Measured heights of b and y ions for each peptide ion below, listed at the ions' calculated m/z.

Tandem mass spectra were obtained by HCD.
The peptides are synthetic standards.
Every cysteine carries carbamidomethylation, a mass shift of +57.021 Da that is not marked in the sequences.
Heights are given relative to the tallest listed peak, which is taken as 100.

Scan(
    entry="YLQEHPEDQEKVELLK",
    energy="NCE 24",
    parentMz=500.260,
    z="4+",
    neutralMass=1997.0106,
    productMz=[147.113, 260.197, 277.155, 301.200, 336.161, 365.247, 373.281, 405.213, 443.242, 488.928, 493.798, 502.324, 506.722, 531.942, 534.256, 542.586, 551.311, 574.628, 580.281, 601.392, 612.323, 615.832, 617.976, 635.273, 664.359, 671.315, 729.487, 732.888, 797.410, 813.376, 869.918],
    ab=[6, 1, 18, 1, 2, 1, 2, 1, 16, 5, 5, 2, 1, 9, 1, 1, 2, 87, 2, 4, 100, 1, 1, 1, 21, 3, 1, 6, 5, 1, 3],
    ann=["y1", "y2", "b2", "y5++", "b5++", "y6++", "y3", "b3", "y11+++", "y12+++", "y8++", "y4", "b8++", "y13+++", "b4", "b13+++", "y9++", "y14+++", "b14+++", "y5", "y15+++", "y10++", "b15+++", "b10++", "y11++", "b5", "y6", "y12++", "y13++", "b13++", "b14++"]
)

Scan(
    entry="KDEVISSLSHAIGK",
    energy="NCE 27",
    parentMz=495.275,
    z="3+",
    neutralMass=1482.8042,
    productMz=[147.113, 204.134, 244.129, 263.161, 293.166, 306.677, 317.218, 336.682, 363.219, 373.172, 388.255, 406.735, 436.740, 450.251, 472.240, 480.256, 506.793, 525.314, 548.785, 556.327, 584.304, 585.324, 612.346, 620.848, 640.846, 669.357, 672.356, 678.362, 725.430, 759.388, 812.462, 872.472, 899.495, 959.504, 1012.579, 1111.647],
    ab=[17, 35, 13, 21, 6, 30, 16, 5, 19, 3, 30, 19, 2, 35, 44, 7, 28, 36, 24, 16, 42, 33, 100, 22, 14, 26, 12, 89, 22, 36, 27, 9, 49, 9, 14, 2],
    ann=["y1", "y2", "b2", "y5++", "b5++", "y6++", "y3", "b6++", "y7++", "b3", "y4", "y8++", "b8++", "y9++", "b4", "b9++", "y10++", "y5", "b10++", "y11++", "b11++", "b5", "y6", "y12++", "b12++", "b13++", "b6", "y13++", "y7", "b7", "y8", "b8", "y9", "b9", "y10", "y11"]
)

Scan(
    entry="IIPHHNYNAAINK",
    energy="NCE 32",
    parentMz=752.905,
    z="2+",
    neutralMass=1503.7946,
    productMz=[147.113, 227.175, 261.156, 374.240, 445.277, 461.287, 495.251, 516.314, 522.765, 530.770, 566.288, 591.294, 598.346, 630.357, 639.821, 696.363, 712.389, 793.420, 907.463, 989.495, 1044.522, 1060.532, 1131.569, 1181.581, 1244.653, 1278.634, 1358.696],
    ab=[10, 11, 38, 11, 6, 2, 3, 4, 20, 11, 7, 27, 2, 4, 100, 5, 2, 6, 21, 2, 40, 2, 11, 7, 7, 17, 2],
    ann=["y1", "b2", "y2", "y3", "y4", "b4", "b8++", "y5", "y9++", "b9++", "b10++", "y10++", "b5", "y6", "y11++", "y12++", "b6", "y7", "y8", "b8", "y9", "b9", "b10", "y10", "b11", "y11", "b12"]
)

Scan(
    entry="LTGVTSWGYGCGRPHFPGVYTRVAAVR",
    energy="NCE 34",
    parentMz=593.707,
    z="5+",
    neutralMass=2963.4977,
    productMz=[175.119, 215.139, 272.160, 396.900, 468.275, 546.320, 594.846, 595.001, 648.344, 667.351, 721.706, 740.713, 785.436, 802.739, 831.750, 865.433],
    ab=[21, 23, 4, 7, 3, 9, 37, 4, 9, 47, 26, 100, 11, 35, 27, 30],
    ann=["y1", "b2", "b3", "y11+++", "y8++", "y10++", "y11++", "y16+++", "y17+++", "y18+++", "y19+++", "y20+++", "y14++", "y21+++", "y22+++", "y23+++"]
)

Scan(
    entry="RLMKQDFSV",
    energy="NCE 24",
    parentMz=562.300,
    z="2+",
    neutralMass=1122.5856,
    productMz=[118.086, 205.118, 270.192, 352.187, 386.710, 401.233, 460.245, 467.214, 503.761, 529.328, 595.272, 657.386, 723.367, 772.413, 854.408, 919.482, 967.492, 1006.514],
    ab=[9, 35, 9, 17, 17, 44, 100, 5, 88, 21, 9, 23, 4, 45, 3, 28, 5, 3],
    ann=["y1", "y2", "b2", "y3", "b6++", "b3", "b7++", "y4", "b8++", "b4", "y5", "b5", "y6", "b6", "y7", "b7", "y8", "b8"]
)

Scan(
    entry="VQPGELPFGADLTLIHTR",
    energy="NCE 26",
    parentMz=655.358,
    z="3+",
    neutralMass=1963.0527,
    productMz=[175.119, 207.116, 228.134, 276.167, 320.200, 370.724, 413.226, 427.266, 526.310, 548.809, 622.343, 624.335, 639.394, 670.870, 727.412, 740.441, 791.933, 820.444, 853.525, 868.970, 925.478, 968.552, 1039.589, 1096.611, 1243.679, 1340.732],
    ab=[1, 1, 31, 2, 1, 1, 4, 1, 3, 1, 1, 1, 2, 18, 5, 3, 1, 3, 2, 100, 1, 2, 1, 2, 1, 11],
    ann=["y1", "y3++", "b2", "y2", "y5++", "y6++", "y3", "y7++", "y4", "y10++", "y11++", "b6", "y5", "y12++", "y13++", "y6", "y14++", "y15++", "y7", "y16++", "b9", "y8", "y9", "y10", "y11", "y12"]
)

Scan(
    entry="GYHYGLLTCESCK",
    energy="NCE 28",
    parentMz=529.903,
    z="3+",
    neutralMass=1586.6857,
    productMz=[147.113, 221.092, 307.143, 342.128, 346.164, 358.151, 392.652, 394.175, 402.706, 449.194, 453.229, 521.214, 523.218, 578.236, 683.249, 691.320, 784.296, 804.404, 897.380, 905.452],
    ab=[13, 3, 12, 35, 2, 16, 46, 38, 8, 7, 21, 5, 59, 12, 100, 96, 82, 45, 5, 11],
    ann=["y1", "b2", "y2", "y5++", "b6++", "b3", "y6++", "y3", "b7++", "y7++", "b8++", "b4", "y4", "b5", "y5", "b6", "y6", "b7", "y7", "b8"]
)

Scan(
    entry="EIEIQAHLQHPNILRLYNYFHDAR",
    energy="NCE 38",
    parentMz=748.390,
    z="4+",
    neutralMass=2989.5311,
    productMz=[175.119, 243.134, 246.156, 249.625, 323.159, 372.177, 498.242, 645.310, 734.378, 769.735, 790.920, 793.414, 808.374, 847.942, 896.468, 922.417, 964.998, 1029.027, 1085.569, 1154.098, 1189.617, 1198.564, 1253.646],
    ab=[19, 18, 100, 2, 2, 9, 5, 4, 3, 7, 3, 6, 3, 8, 48, 4, 17, 17, 13, 3, 6, 5, 3],
    ann=["y1", "b2", "y2", "y4++", "y5++", "b3", "y4", "y5", "y11++", "y18+++", "y12++", "y19+++", "y6", "y13++", "y14++", "y7", "y15++", "y16++", "y17++", "y18++", "y19++", "y9", "y20++"]
)

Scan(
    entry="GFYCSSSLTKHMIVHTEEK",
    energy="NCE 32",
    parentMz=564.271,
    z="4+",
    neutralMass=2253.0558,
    productMz=[147.113, 205.097, 276.155, 322.156, 493.752, 506.246, 562.282, 576.298, 629.641, 643.305, 676.853, 683.996, 733.395, 742.373, 776.911, 820.427, 855.457, 863.943, 943.959, 986.498, 1123.556],
    ab=[58, 32, 23, 12, 11, 40, 36, 52, 72, 35, 21, 45, 26, 32, 37, 56, 38, 100, 35, 19, 27],
    ann=["y1", "b2", "y2", "y5++", "y8++", "y4", "y9++", "y15+++", "y16+++", "y5", "y11++", "y17+++", "y12++", "y6", "y13++", "y14++", "y7", "y15++", "y16++", "y8", "y9"]
)

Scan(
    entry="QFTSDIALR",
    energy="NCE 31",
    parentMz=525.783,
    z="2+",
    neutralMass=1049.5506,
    productMz=[175.119, 276.134, 288.203, 337.695, 359.240, 377.182, 388.219, 472.324, 587.351, 674.383, 775.431, 922.499],
    ab=[18, 8, 11, 1, 41, 2, 2, 54, 45, 62, 100, 12],
    ann=["y1", "b2", "y2", "y6++", "y3", "b3", "y7++", "y4", "y5", "y6", "y7", "y8"]
)